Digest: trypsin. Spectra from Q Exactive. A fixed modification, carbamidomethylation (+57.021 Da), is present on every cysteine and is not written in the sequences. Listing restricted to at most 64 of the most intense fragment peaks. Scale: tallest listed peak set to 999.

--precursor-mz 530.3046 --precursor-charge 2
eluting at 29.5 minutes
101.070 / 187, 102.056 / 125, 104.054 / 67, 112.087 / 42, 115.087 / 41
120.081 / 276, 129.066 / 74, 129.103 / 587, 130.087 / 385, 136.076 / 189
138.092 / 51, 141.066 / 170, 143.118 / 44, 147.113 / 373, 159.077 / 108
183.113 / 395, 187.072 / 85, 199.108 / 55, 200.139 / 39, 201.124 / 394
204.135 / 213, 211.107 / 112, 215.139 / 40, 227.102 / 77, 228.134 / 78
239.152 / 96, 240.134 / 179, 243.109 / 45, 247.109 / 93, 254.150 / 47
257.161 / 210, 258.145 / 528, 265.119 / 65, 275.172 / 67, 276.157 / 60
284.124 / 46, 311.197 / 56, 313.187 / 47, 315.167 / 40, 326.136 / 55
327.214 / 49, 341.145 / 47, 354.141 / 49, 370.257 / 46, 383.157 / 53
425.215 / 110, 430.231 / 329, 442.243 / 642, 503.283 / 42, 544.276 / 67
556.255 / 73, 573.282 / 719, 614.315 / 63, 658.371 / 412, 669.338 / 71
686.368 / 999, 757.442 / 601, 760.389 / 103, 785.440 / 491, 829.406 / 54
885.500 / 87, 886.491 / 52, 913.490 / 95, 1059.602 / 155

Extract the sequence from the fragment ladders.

Precursor (2+) at m/z 530.3046: neutral mass 1058.595 Da.

We read the b series from the N-terminus, starting from a proton (1.007):
b? 327.214: +326.207 = residues left unassigned
b? 442.243: +115.029 = D
b? 573.282: +131.039 = M
b? 686.368: +113.086 = L/I
b? 785.440: +99.072 = V
b? 913.490: +128.050 = Q
Last b -> MH+ - H2O (whole peptide): 128.10 = K

Reading, N- to C-terminus: [gap 326.207]DMLVQK (unresolved stretches are given as masses). Read L as L or I.

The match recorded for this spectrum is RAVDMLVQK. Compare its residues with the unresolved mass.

Gap 326.207 -> RAV (326.207)
Whole peptide: calculated 1058.591 Da, measured 1058.595.

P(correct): 99%
Peak assignments:
* 147.11 = y1
* 275.17 = y2
* 327.21 = b3
* 442.24 = b4
* 573.28 = b5
* 686.37 = b6
* 785.44 = b7
* 913.49 = b8
* 129.10 = y1-18
* 130.09 = y1-17
* 257.16 = y2-18
* 258.15 = y2-17
* 425.22 = b4-17
* 556.26 = b5-17
* 669.34 = b6-17
* 658.37 = a6
* 757.44 = a7
* 885.50 = a8
* 1059.60 = p
* 200.14 = int(VQ-28)
* 228.13 = int(VQ)
* 101.07 = immonium Q
* 104.05 = immonium M
* 112.09 = immonium R-17